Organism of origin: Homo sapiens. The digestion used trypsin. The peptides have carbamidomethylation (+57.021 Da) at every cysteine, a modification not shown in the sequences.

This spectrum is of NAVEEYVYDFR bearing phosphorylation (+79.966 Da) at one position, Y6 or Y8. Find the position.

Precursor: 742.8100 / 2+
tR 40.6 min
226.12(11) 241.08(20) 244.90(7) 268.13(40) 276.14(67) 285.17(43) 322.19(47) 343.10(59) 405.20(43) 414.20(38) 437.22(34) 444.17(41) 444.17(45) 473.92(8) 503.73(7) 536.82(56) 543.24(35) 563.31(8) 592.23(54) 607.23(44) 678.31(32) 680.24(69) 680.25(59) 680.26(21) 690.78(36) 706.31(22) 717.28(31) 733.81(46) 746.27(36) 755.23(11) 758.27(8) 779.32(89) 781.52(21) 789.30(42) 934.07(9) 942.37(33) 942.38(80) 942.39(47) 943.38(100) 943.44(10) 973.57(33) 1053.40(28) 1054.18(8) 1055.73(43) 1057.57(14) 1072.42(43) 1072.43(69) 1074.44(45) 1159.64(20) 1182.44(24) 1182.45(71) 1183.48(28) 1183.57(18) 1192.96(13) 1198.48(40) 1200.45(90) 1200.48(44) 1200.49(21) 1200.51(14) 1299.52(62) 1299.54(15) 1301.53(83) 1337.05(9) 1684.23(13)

The evidence from y4 at 680.24, b6 at 706.31 and y5 at 779.32 fits Y8 and not Y6. The residue carrying it is Y8: NAVEEYVY(ph)DFR.

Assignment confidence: confident, 99%
Marked peaks: 268.13 -> b3-NH3, 322.19 -> y2, 414.20 -> b4, 437.22 -> y3, 543.24 -> b5, 592.23 -> y8-NH3^2, 678.31 -> a6, 680.24 -> y4, 706.31 -> b6, 733.81 -> precursor-H2O^2, 779.32 -> y5, 942.38 -> y6, 1053.40 -> y7-H2O, 1182.45 -> y8-H2O, 1200.45 -> y8, 1299.54 -> y9